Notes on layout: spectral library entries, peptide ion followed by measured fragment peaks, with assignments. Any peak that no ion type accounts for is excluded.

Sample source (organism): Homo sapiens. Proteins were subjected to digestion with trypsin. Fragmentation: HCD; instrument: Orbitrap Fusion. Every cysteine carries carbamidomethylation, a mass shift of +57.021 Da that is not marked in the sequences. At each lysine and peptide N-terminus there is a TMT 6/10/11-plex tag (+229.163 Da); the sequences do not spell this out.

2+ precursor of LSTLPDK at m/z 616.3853
230.169 | 999 "whole tag"
315.258 | 243 "a1"
343.253 | 284 "b1"
376.274 | 562 "y1"
430.288 | 174 "b2"
503.336 | 66 "a3"
513.321 | 91 "b3-H2O"
531.334 | 381 "b3"
588.354 | 702 "y3"
607.374 | 44 "precursor-H2O++"
626.404 | 73 "b4-H2O"
644.417 | 343 "b4"
701.435 | 98 "y4"
802.478 | 49 "y5"
856.491 | 186 "b6"
889.517 | 209 "y6"
Estimated probability: 0.99

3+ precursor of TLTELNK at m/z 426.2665
230.169 | 862 "whole tag"
331.216 | 353 "b1"
376.274 | 989 "y1"
416.308 | 88 "a2"
444.299 | 415 "b2"
473.290 | 149 "y2-NH3"
490.318 | 999 "y2"
517.355 | 69 "a3"
545.349 | 450 "b3"
603.400 | 186 "y3"
646.397 | 262 "a4"
656.373 | 68 "b4-H2O"
674.390 | 768 "b4"
Estimated probability: 0.99